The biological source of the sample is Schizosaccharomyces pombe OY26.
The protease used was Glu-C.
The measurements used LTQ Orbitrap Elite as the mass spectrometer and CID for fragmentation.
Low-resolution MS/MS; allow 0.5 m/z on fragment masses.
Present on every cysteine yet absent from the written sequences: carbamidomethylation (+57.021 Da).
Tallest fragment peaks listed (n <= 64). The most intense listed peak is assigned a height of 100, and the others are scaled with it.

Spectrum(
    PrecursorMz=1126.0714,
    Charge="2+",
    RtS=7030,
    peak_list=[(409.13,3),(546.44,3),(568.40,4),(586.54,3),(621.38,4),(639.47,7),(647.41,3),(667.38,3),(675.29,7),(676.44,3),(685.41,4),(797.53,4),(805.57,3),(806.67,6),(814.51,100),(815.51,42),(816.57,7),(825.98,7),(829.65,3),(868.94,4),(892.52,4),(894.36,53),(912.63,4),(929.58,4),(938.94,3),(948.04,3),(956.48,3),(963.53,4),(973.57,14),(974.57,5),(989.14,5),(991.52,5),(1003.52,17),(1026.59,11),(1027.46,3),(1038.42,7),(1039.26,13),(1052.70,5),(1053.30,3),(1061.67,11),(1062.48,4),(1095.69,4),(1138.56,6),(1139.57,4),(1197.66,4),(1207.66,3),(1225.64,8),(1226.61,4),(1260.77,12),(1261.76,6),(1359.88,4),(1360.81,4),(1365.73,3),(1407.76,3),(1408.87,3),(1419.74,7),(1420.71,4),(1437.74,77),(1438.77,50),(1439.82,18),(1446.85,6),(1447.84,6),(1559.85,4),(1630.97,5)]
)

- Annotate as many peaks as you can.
  814.51 is y7; 1437.74 is b13; 894.36 is y16^2; 1438.77 is b13 M+1; 815.51 is y7 M+1; 973.57 is b9-H2O; 1260.77 is y11; 1061.67 is y19^2; 1026.59 is y9; 1225.64 is b11; 675.29 is b6-NH3; 1419.74 is b13-H2O; 1261.76 is y11 M+1; 1446.85 is y13; 1447.84 is y13 M+1; 1138.56 is b10; 991.52 is b9; 1630.97 is y15; 1197.66 is a11; 1359.88 is y12; 1226.61 is b11 M+1; 1360.81 is y12 M+1; 929.58 is y8; 963.53 is a9; 797.53 is y7-NH3; 621.38 is b5; 1559.85 is y14; 1139.57 is b10 M+1; 892.52 is b8; 1095.69 is y10-H2O; 676.44 is b6-NH3 M+1; 805.57 is b7; 1027.46 is y9 M+1; 1207.66 is b11-H2O

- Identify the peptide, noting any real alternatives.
  (ac)-SGYDRALSVFSPDGRLLQVE (confidence 99%)

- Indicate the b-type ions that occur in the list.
  b5, b7, b8, b9, b10, b11 and b13.

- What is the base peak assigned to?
  m/z 814.51 represents y7, namely the last 7 residues (GRLLQVE), charge 1+.